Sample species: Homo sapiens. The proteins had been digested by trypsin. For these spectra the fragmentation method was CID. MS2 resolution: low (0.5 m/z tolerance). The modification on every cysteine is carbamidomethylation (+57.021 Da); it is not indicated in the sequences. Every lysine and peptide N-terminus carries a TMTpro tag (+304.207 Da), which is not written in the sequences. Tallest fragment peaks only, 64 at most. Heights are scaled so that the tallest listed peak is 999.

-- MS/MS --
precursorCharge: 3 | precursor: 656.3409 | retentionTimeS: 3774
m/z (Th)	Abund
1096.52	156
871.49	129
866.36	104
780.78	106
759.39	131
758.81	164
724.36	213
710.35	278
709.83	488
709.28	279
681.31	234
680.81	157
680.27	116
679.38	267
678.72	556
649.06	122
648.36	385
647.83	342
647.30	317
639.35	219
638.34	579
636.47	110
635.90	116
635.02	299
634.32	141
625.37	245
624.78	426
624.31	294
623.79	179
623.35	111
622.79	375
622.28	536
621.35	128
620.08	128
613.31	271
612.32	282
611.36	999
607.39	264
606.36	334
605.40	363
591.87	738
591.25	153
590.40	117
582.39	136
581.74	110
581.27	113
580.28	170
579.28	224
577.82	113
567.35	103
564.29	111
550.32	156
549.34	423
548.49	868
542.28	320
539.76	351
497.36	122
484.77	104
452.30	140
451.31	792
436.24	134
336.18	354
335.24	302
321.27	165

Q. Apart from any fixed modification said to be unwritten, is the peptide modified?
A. Yes, the peptide has oxidation on M5.

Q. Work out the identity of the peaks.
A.
y2	611.36
y1	451.31
b9 2+	678.72
b8 2+	622.28
y7 2+	624.78
b7-H2O 2+	539.76
y2 M+1	612.32
y3	724.36
b7	1096.52
y1 M+1	452.30
y4	871.49
a3	590.40
b5	866.36

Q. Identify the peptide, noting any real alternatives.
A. ESPTM(+15.99)TEFLCK
Chance of being right: 99%

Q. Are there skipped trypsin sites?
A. It has none.

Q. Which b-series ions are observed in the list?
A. b5, b7, b8 and b9.

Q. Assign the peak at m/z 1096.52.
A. The annotation at m/z 1096.52 is b7, which stands for the first 7 residues (ESPTMTE), charge 1+.